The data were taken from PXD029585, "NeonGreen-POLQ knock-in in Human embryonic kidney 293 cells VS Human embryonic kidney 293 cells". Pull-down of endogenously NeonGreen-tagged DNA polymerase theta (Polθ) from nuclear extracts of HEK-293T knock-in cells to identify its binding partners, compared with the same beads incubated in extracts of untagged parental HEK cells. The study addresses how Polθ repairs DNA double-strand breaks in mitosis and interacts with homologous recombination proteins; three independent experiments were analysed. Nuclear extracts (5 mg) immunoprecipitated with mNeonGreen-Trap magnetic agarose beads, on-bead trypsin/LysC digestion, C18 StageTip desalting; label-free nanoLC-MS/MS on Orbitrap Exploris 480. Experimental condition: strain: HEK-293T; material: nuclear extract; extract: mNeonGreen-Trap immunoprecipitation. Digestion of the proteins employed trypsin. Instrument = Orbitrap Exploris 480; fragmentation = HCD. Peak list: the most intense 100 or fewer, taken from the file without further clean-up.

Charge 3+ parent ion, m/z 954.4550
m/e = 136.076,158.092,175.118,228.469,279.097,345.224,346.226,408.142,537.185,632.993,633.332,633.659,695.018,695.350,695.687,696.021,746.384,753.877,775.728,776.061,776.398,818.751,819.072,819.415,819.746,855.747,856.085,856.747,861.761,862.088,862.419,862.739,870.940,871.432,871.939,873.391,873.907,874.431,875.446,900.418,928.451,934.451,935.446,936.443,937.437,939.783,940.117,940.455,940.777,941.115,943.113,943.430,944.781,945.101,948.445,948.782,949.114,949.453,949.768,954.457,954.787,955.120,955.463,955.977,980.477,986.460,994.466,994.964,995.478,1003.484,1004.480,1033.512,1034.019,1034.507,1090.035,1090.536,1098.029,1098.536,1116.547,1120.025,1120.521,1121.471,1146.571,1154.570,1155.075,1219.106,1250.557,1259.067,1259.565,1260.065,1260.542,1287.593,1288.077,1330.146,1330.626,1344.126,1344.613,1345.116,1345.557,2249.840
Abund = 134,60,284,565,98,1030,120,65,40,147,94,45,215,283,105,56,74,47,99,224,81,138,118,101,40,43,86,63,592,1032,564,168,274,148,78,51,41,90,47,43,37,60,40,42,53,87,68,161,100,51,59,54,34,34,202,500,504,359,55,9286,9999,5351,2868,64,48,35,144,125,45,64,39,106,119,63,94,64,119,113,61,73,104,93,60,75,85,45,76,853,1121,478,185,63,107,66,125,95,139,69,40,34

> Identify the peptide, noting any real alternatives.
1. YDEELEGERPHSFRLEQGGTADGLR (prob. 0.99)

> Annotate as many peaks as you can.
ion	m/z
parent^3 M+1	954.787
parent^3	954.457
parent^3 M+2	955.120
b22^2 M+1	1259.565
y23^3 M+1	862.088
y3	345.224
b22^2	1259.067
y23^3	861.761
y23^3 M+2	862.419
parent-NH3^3 M+1	949.114
parent-NH3^3	948.782
b22^2 M+2	1260.065
parent-NH3^3 M+2	949.453
y1	175.118
y16^2	870.940
parent-H2O^3	948.445
b16^2	994.466
imm Y	136.076
b16^2 M+1	994.964
y3 M+1	346.226
y19-NH3^2 M+1	1034.019
y20-NH3^2	1098.029
y20-NH3^2 M+1	1098.536
y19-NH3^2	1033.512
b2	279.097
b24^2	1344.126
b9	1121.471
y9	874.431
y21-NH3^2 M+1	1155.075
b22-NH3^2	1250.557
y21-NH3^2	1154.570
y8	746.384
b3	408.142
y10	1003.484
b23^2	1287.593
y11	1116.547
y1-NH3	158.092
b14^2	873.391
y14^2	753.877
y22-NH3^2	1219.106
b4	537.185
y10 M+1	1004.480